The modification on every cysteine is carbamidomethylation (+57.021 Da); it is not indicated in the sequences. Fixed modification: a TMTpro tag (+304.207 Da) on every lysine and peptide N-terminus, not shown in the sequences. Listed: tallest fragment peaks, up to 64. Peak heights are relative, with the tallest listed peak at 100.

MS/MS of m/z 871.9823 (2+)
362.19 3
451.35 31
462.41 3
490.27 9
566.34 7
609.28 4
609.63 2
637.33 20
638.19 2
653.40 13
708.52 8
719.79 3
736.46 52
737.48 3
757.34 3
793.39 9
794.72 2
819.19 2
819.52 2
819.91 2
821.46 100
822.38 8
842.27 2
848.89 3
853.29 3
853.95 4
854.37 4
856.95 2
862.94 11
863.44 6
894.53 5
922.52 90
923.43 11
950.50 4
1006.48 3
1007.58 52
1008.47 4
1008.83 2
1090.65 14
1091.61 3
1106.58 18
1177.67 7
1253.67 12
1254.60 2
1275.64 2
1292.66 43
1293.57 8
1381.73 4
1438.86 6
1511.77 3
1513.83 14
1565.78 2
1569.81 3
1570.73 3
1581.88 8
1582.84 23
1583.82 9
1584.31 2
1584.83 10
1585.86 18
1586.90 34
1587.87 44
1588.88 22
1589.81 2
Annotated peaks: 451.35 y1, 566.34 y2, 653.40 y3, 821.46 y5, 950.50 y6, 1007.58 y7, 1106.58 y8, 1253.67 y9, 1381.73 y10, 362.19 b1, 490.27 b2, 637.33 b3, 736.46 b4, 793.39 b5, 922.52 b6, 1090.65 b8, 1177.67 b9, 1292.66 b10, 1275.64 b10-NH3, 462.41 a2, 609.28 a3, 708.52 a4, 894.53 a6, 862.94 precursor-H2O++, 638.19 b3 isotope, 737.48 b4 isotope, 822.38 y5 isotope, 923.43 b6 isotope, 1008.47 y7 isotope, 1091.61 b8 isotope, 1254.60 y9 isotope, 1293.57 b10 isotope
Best candidate: GQFVGEPASDK
Confidence in the match: 99%
Theoretical neutral mass: 1741.9496 Da | Cleavages seen: 9 of 10 | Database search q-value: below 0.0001 | Source protein: N-carbamoylputrescine amidase / Omega amidase (Nit2-like protein) (KY5_6701, A0A291QJ17) | Species: Streptomyces formicae | Precursor neutral mass: 1741.950 Da | Order taken from the database: P7-A8

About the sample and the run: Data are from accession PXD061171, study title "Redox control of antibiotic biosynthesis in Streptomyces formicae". The sample was sourced from Streptomyces formicae. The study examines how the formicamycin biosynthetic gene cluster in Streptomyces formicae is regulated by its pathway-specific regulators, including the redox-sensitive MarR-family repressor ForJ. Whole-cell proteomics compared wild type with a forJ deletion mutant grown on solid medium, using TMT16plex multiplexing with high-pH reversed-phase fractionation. Recorded for this sample: material: whole-cell biomass; medium: SFM agar; time: 5 days growth. Protein cleavage by trypsin. Precursors were fragmented using CID; instrument: Orbitrap Eclipse. MS2 resolution: low (0.5 m/z tolerance).